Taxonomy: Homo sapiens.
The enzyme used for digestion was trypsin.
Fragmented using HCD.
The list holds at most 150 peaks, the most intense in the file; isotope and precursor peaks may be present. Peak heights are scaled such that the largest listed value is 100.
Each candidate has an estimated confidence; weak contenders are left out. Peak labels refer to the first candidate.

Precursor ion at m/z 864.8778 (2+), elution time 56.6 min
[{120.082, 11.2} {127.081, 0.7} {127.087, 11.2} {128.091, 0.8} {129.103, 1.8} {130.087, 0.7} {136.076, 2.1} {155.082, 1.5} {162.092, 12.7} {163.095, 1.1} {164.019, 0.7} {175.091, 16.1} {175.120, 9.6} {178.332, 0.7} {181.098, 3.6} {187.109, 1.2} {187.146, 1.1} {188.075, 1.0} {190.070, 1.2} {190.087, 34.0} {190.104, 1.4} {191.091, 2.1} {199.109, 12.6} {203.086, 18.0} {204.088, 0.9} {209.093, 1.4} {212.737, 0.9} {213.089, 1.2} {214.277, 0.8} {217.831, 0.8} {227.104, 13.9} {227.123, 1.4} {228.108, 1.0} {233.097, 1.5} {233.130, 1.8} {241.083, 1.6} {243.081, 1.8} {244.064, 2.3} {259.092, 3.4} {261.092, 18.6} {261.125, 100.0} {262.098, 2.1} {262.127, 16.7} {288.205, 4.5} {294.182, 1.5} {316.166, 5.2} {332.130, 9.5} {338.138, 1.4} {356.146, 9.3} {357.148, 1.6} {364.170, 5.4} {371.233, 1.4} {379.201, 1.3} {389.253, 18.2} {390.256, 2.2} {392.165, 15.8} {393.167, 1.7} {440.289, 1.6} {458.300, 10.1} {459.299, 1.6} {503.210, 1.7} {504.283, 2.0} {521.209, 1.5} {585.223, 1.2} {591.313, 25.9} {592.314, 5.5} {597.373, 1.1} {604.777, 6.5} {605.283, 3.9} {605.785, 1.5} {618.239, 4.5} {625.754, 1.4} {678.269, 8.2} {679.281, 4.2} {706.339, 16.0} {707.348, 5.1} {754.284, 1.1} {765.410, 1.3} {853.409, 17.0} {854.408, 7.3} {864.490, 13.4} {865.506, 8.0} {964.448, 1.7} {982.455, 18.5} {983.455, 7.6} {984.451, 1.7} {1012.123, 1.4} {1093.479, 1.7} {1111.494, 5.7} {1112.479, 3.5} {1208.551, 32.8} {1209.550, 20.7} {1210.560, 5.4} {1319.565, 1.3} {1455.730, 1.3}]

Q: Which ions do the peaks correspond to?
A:
ion	m/z
y_1 +R	175.120
y_2 +L	288.205
y_3 +T	389.253
y_4 +D	504.283
y_5 +S	591.313
y_6 +D	706.339
y_7 +F	853.409
y_8 +E	982.455
y_9 +E	1111.494
y_10 +P	1208.551
y_10++	604.777
b_1 +[Acetyl]-F	190.087
b_2 +A	261.125
b_3 +M	392.165
b_4 +E	521.209
y_8-H2O	964.448
y_9-H2O	1093.479
a_1	162.092
a_2	233.130
a_3	364.170
internal-AM-CO	175.091
internal-EP-CO	199.109
internal-AM	203.086
internal-EP-H2O	209.093
internal-EP	227.104
internal-ME-CO	233.097
internal-EE-H2O	241.083
internal-ME-H2O	243.081
internal-EE	259.092
internal-ME	261.092
internal-AME	332.130
internal-EPE-H2O	338.138
internal-EPE	356.146
imm F	120.082
a_1 isotope	163.095
b_1 isotope	191.091
internal-AM isotope	204.088
internal-EP isotope	228.108
internal-ME isotope	262.098
b_2 isotope	262.127
internal-EPE isotope	357.148
y_3 isotope	390.256
b_3 isotope	393.167
y_5 isotope	592.314
y_10++ isotope	605.283
y_10++ 2nd isotope	605.785
y_6 isotope	707.348
y_7 isotope	854.408
y_8 isotope	983.455
y_8 2nd isotope	984.451
y_10 isotope	1209.550
y_10 2nd isotope	1210.560

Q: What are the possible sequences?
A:
1) [Acetyl]-FAMEPEEFDSDTLR (prob. 0.99)